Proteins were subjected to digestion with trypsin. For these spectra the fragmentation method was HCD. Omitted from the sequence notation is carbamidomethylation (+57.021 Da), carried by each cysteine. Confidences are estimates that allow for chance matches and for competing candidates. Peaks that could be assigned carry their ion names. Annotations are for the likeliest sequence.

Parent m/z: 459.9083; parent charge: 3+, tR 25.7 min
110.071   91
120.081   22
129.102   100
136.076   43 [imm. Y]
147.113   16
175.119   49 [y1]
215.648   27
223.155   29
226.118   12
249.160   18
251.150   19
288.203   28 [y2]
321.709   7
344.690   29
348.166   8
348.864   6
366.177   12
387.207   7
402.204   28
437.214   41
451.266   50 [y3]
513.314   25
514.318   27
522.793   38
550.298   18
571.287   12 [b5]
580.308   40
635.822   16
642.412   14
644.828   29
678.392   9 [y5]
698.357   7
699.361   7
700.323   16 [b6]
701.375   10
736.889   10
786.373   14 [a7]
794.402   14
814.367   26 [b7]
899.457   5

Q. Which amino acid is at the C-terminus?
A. Arginine (R)

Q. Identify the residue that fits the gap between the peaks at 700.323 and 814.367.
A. They sit 114.044 apart, and that matches asparagine (N) (residue mass 114.043).

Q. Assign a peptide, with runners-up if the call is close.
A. ERLDGENIYIR [0.99]

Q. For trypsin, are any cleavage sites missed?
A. The number of missed sites is 1: after R2.

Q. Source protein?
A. Protein 4.1 (EPB41, P11171), residues 652 to 662.